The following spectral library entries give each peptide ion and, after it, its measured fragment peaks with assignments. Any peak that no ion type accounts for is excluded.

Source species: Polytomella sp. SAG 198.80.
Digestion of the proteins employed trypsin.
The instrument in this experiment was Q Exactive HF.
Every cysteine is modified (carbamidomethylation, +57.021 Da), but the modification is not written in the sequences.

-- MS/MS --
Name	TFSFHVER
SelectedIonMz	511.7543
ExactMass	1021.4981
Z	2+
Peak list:
110.07(0.10) <imm H>
120.08(0.26) <imm F>
175.12(0.20) <y1>
221.13(0.17) <a2>
249.12(0.06) <b2>
270.65(0.05) <y4(2+)>
304.16(0.06) <y2>
372.17(0.05) <int. SFH>
403.23(0.27) <y3>
540.29(0.16) <y4>
687.35(0.19) <y5>
774.39(1.00) <y6>
ID confidence: 99%

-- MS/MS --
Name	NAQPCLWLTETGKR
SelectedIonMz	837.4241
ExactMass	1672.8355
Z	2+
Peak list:
175.12(0.02) <y1>
314.14(0.02) <b3>
461.28(0.01) <y4>
680.85(0.08) <y11(2+)>
691.37(0.02) <y6>
735.87(0.02) <y12-H2O(2+)>
804.45(0.10) <y7>
990.52(0.14) <y8>
1103.61(0.06) <y9>
1263.65(0.08) <y10>
1360.70(1.00) <y11>
ID confidence: 99%

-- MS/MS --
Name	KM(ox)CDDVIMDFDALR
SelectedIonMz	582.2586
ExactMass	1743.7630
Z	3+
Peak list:
120.08(0.08) <imm F>
175.12(0.17) <y1>
288.20(0.04) <y2>
359.24(0.14) <y3>
474.26(0.20) <y4>
490.16(0.04) <int. CDDV>
551.19(0.05) <b4>
621.33(0.49) <y5>
666.21(0.29) <b5>
701.29(0.14) <b6-CH4SO>
736.36(0.72) <y6>
765.28(0.40) <b6>
814.37(0.08) <b7-CH4SO>
867.40(1.00) <y7>
ID confidence: 99%

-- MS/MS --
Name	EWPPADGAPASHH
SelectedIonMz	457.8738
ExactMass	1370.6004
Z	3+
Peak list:
110.07(0.24) <imm H>
156.08(0.29) <y1>
266.15(0.11) <int. PPA>
274.63(0.32) <y5(2+)>
288.13(0.27) <a2>
298.12(0.13) <b2-H2O>
381.18(0.34) <int. PPAD>
393.19(0.25) <int. PASH>
395.17(0.09) <b3-H2O>
438.20(0.46) <int. PPADG>
451.21(0.44) <y4>
509.24(0.45) <int. PPADGA>
528.75(0.46) <y11(2+)>
548.26(1.00) <y5>
676.32(0.30) <y7>
753.31(0.16) <b7>
791.34(0.28) <y8>
862.37(0.20) <y9>
ID confidence: 99%

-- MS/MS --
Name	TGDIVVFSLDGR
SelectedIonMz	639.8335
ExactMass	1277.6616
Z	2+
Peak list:
120.08(0.09) <imm F>
173.13(0.03) <int. SL-CO>
175.12(0.08) <y1>
201.12(0.09) <int. SL>
213.16(0.03) <int. IV>
229.12(0.05) <int. DI>
232.14(0.11) <y2>
274.10(0.28) <b3>
359.19(0.12) <a4>
373.17(0.03) <int. SLDG>
387.19(0.07) <b4>
458.25(0.04) <a5>
486.25(0.05) <b5>
547.28(0.15) <y5>
694.35(0.63) <y6>
793.41(1.00) <y7>
892.48(0.87) <y8>
ID confidence: 99%